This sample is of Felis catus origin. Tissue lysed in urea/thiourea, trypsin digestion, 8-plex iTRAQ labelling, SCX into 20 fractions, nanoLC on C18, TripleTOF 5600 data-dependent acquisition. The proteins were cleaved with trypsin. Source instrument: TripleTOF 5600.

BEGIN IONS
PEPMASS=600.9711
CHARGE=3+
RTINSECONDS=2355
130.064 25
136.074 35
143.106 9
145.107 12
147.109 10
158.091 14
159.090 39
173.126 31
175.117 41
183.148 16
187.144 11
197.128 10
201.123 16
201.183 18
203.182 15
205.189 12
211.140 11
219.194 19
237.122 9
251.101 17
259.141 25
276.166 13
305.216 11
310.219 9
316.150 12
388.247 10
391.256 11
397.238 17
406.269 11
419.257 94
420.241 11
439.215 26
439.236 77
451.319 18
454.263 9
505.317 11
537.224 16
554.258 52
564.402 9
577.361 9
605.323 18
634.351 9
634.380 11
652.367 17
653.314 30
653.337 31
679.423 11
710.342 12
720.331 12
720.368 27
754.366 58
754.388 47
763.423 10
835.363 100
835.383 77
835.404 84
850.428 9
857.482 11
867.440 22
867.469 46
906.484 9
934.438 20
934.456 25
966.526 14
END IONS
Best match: (+304.21)-NWDDVLTVDYTR (0.99)
Modifications: an iTRAQ 8-plex tag on the N-terminus | Share of listed intensity explained: 51% | Backbone bonds with an ion: 11 of 11 | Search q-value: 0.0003 | From protein: FLII actin remodeling protein (FLII, A0ABI8AFV7) | Species: Felis catus | Neutral mass: 1799.891 Da | Stretches of unproven order: none
Annotation: immonium Y at 136.074, y1-17 at 158.091, immonium W at 159.090, internal-TV-28 at 173.126, y1 at 175.117, internal-TV at 201.123, y2-17 at 259.141, y2 at 276.166, internal-TVD at 316.150, a1 at 391.256, b1 at 419.257, y3 at 439.236, y4-17 at 537.224, y4 at 554.258, b2 at 605.323, y5 at 653.314, b3 at 720.368, y6 at 754.366, b4 at 835.383, y7-17 at 850.428, y7 at 867.469, b5 at 934.456, y8 at 966.526